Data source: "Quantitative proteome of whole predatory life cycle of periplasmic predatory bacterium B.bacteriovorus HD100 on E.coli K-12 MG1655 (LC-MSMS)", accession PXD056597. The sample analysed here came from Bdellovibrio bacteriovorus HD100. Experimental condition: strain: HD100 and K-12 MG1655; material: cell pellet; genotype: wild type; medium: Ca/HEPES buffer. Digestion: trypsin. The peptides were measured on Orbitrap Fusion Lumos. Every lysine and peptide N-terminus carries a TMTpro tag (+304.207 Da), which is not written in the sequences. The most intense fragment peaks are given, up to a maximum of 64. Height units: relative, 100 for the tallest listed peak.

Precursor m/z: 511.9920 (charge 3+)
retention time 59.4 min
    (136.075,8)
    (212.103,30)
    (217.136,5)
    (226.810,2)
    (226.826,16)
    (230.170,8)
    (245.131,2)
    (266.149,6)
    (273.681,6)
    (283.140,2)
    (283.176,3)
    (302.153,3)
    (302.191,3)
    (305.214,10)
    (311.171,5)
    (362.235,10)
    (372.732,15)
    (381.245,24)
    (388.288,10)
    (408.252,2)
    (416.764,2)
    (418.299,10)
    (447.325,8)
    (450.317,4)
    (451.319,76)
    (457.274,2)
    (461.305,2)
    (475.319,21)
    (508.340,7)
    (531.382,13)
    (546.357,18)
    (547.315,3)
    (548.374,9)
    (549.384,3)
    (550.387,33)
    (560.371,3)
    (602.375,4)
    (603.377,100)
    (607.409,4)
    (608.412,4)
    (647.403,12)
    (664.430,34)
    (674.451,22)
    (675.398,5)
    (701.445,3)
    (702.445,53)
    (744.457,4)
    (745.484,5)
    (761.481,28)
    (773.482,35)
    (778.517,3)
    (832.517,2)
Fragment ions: PN internal = 212.103, APN internal = 283.140, cleaved tag = 305.214, PNV internal = 311.171, b1 = 362.235, y4-NH3^2 = 372.732, y4^2 = 381.245, y5-NH3^2 = 408.252, y5^2 = 416.764, a2 = 447.325, y1 = 451.319, b2 = 475.319, b3 = 546.357, y2 = 550.387, b4 = 603.377, y3-NH3 = 647.403, y3 = 664.430, a5 = 674.451, b5 = 702.445, y4-NH3 = 744.457, a6 = 745.484, y4 = 761.481, b6 = 773.482, y5 = 832.517
Rank 1: GIAGVAPNVK
Match confidence: very strong
Molecular formula: C57[13C]14H122N14[15N]4O18
Calculated monoisotopic mass: 1532.9536 Da
Intensity explained: 79%
Cleavages seen: 9 of 9
Source protein: Protease (Bd3087, Q6MIR3)
Species: Bdellovibrio bacteriovorus
Measured neutral mass: 1532.954 Da
Order taken from the database: none